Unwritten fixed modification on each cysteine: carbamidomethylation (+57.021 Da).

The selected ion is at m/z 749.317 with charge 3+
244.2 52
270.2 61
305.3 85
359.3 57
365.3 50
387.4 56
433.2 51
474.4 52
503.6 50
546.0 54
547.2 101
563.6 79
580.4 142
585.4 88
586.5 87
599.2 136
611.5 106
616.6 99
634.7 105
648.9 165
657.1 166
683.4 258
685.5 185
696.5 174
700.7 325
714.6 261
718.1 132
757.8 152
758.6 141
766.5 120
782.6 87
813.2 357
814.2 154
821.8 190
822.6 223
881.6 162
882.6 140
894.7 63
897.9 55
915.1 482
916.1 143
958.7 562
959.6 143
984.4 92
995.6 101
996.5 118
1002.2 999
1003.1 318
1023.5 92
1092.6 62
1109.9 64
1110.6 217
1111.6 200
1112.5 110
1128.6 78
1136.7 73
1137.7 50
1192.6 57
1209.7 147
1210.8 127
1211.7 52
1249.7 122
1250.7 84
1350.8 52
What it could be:
- DQSSWQN[Deamidated]SDASQEVGGHQER: 60%
- DQSSWQNSDASQ[Deamidated]EVGGHQER: 15%
- DQSSWQ[Deamidated]NSDASQEVGGHQER: 10%
Same sequence; the site is what is uncertain.
From protein: 182 kDa tankyrase-1-binding protein (TNKS1BP1, Q9C0C2)
Protein positions: 1044-1063
Protein's organism: Homo sapiens
Observed mass: 2244.929 Da
Explained peaks for the first candidate:
y6 683.4
y10 2+ 563.6
y11 2+ 599.2
y12 2+ 657.1
y13 2+ 700.7
y14 2+ 757.8
y15 2+ 821.8
y16 2+ 915.1
y17 2+ 958.7
y18 2+ 1002.2
b2 244.2
b14 2+ or y7 782.6

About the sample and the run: The sample was obtained from Homo sapiens. The sample: strain: MDA-MB-231; material: cells; extract: avidin pulldown of biotinylated proteins. The proteins underwent trypsin digestion. Data acquired on LTQ Orbitrap Velos. Fragment tolerance: 0.5 m/z.